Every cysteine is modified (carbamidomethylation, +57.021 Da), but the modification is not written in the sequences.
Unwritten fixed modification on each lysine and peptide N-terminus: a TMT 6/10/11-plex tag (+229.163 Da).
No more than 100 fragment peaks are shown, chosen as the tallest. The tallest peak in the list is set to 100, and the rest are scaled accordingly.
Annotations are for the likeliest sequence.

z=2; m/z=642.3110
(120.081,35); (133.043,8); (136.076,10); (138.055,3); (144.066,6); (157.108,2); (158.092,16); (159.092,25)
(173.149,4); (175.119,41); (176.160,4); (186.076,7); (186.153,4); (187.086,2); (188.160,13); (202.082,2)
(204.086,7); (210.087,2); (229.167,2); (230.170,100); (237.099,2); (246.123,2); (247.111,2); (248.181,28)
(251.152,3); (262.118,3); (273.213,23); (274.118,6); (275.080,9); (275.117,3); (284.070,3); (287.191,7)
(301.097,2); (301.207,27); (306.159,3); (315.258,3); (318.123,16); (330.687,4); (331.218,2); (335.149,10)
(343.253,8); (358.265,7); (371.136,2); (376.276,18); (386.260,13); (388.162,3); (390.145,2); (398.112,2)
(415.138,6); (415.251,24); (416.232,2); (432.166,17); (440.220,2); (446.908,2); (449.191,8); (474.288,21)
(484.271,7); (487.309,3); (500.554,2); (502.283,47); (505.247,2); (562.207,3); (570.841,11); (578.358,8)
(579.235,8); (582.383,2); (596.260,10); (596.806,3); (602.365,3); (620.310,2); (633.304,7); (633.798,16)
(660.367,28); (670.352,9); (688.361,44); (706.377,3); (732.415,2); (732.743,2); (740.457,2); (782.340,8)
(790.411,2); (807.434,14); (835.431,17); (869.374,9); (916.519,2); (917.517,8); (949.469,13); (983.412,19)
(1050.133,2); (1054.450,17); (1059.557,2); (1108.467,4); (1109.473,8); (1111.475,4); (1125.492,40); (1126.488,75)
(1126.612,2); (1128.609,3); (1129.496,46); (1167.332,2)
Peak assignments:
y1+ +R 175.119
y2+ +C 335.149
y3+ +N 449.191
y4+ +F 596.260
y5+ +W 782.340
y6+ +S 869.374
y7+ +N 983.412
b1+ +A 301.207
b2+ +N 415.251
b3+ +S 502.283
b4+ +W 688.361
b5+ +F 835.431
b6+ +N 949.469
y1-H2O+ 157.108
y1-NH3+ 158.092
y2-NH3+ 318.123
y3-NH3+ 432.166
y4-NH3+ 579.235
b3-H2O+ 484.271
b4-H2O+ 670.352
a1+ 273.213
a3+ 474.288
a4+ 660.367
a5+ 807.434
prec-H2O++ 633.304
prec-NH3++ 633.798
NS internal 202.082
SW-CO internal 246.123
FN internal 262.118
SW internal 274.118
NC internal 275.080
NSW internal 388.162
Imm-F 120.081
Imm-C(cam) 133.043
Imm-W 159.092
cleaved tag 230.170
Shortlist:
1) ANSWFNCR 99%
Mods: only the fixed ones
Monoisotopic mass: 1282.6080 Da
Error: -0.4 ppm
Intensity explained: 59%
Bond coverage: 7 of 7
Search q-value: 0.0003
Measured neutral mass: 1282.607 Da

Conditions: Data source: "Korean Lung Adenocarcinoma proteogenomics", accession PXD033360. Taxonomy: Homo sapiens. The sample: material: lung tissue; clinical group: never-smoker lung adenocarcinoma without EGFR or ALK alteration; extract: tryptic peptides, high-pH reversed-phase fraction, global proteome; fraction: 10. Digest: trypsin. MS2 spectra: HCD, acquired on Q Exactive.